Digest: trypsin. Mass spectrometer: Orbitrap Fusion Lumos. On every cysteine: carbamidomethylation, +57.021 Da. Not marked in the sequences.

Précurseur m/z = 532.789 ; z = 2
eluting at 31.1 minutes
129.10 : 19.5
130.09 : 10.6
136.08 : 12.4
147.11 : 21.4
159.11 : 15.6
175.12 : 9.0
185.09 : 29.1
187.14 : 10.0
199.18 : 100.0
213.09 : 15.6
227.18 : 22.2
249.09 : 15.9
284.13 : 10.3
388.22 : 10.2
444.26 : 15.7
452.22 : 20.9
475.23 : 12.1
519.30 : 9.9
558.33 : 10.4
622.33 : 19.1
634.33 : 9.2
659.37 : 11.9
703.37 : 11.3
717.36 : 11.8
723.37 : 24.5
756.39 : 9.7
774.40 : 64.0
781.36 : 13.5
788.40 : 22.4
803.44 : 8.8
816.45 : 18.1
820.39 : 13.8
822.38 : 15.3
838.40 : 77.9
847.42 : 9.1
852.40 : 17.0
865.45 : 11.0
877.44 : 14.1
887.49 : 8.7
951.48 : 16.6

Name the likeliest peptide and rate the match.
LIDTGIGM(+15.99)TK - confident

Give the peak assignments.
y1-H2O: 129.10
y1-NH3: 130.09
y1: 147.11
a2: 199.18
b2: 227.18
int M(+15.99)T: 249.09
y4-CH4SO: 388.22
y4: 452.22
y6-CH4SO: 558.33
y6: 622.33
y7-CH4SO: 659.37
y7: 723.37
y8-CH4SO: 774.40
y8-H2O: 820.39
y8: 838.40
y9-CH4SO: 887.49
y9: 951.48

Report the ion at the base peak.
At m/z 199.18 the ion is a2, which denotes the first 2 residues (LI), charge 1+, minus CO.

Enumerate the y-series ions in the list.
y1, y4, y6, y7, y8 and y9.

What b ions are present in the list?
b2.

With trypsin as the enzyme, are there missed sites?
There are none.